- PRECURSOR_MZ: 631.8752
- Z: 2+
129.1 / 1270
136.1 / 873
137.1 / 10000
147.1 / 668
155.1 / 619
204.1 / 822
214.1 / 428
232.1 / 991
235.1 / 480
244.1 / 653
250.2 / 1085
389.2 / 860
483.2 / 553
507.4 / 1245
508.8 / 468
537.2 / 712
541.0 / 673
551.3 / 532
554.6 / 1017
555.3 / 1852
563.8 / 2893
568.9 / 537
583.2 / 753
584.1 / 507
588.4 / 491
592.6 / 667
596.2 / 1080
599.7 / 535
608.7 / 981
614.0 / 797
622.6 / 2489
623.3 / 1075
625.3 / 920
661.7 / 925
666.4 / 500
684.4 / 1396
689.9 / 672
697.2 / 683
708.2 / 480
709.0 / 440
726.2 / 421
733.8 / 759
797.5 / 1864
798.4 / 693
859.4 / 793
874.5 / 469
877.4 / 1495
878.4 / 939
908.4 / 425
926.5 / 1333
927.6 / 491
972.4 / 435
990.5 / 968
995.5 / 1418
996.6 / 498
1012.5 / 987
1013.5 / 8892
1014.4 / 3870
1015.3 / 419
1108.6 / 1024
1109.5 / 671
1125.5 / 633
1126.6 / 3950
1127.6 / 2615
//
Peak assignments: [(137.1, "y(1)-H2O"), (155.1, "y(1)"), (232.1, "b(2)-H2O"), (250.2, "b(2)"), (389.2, "y(3)"), (507.4, "y(8)^2+"), (537.2, "y(4)-H2O"), (551.3, "a(5)"), (555.3, "y(4)"), (563.8, "y(9)^2+"), (622.6, "p-H2O^2+"), (666.4, "y(5)-H2O"), (684.4, "y(5)"), (797.5, "y(6)"), (798.4, "y(6) M+1"), (874.5, "b(7)"), (908.4, "y(7)-H2O"), (926.5, "y(7)"), (927.6, "y(7) M+1"), (995.5, "y(8)-H2O"), (996.6, "y(8)-H2O M+1"), (1013.5, "y(8)"), (1014.4, "y(8) M+1"), (1108.6, "b(9)"), (1126.6, "y(9)"), (1127.6, "y(9) M+1")]
Potential peptides:
1) K[Label:13C(6)15N(2)]LSELER[Label:13C(6)15N(4)]PHK[Label:13C(6)15N(2)] 0.99
Calculated monoisotopic mass: 1261.7353 Da
Precursor mass error: +0.4 ppm
Share of listed intensity explained: 65%
Cleavages seen: 8 of 9
Protein: Elongin-A (ELOA, Q14241)
Protein's organism: Homo sapiens
Neutral mass: 1261.736 Da

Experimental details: The biological source of the sample is Homo sapiens. Instrument for these spectra: Orbitrap Fusion. Fragment tolerance: 0.5 m/z.